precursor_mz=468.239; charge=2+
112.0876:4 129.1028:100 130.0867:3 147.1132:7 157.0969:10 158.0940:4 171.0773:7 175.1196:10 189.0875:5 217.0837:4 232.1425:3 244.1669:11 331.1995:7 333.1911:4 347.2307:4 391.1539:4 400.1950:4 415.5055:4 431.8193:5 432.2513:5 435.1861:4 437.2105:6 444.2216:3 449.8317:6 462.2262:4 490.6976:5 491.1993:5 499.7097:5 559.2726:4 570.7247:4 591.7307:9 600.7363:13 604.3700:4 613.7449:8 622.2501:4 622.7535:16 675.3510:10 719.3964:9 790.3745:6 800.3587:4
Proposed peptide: TDDKVTEK
Certainty: more likely than not, 80%
Other candidates: none found
Assignments: y(1) = 147.1132, y(5) = 604.3700, y(6) = 719.3964, b(2) = 217.0837, b(5) = 559.2726, y(1)-H2O = 129.1028, y(1)-NH3 = 130.0867, a(2) = 189.0875

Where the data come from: Sample source (organism): Saccharomyces cerevisiae. Experimental condition: material: mitochondria; genotype: wild type; method: Orbitrap Exploris 480, DDA positive mode. Protein digestion was performed with trypsin. MS/MS fragmentation: HCD.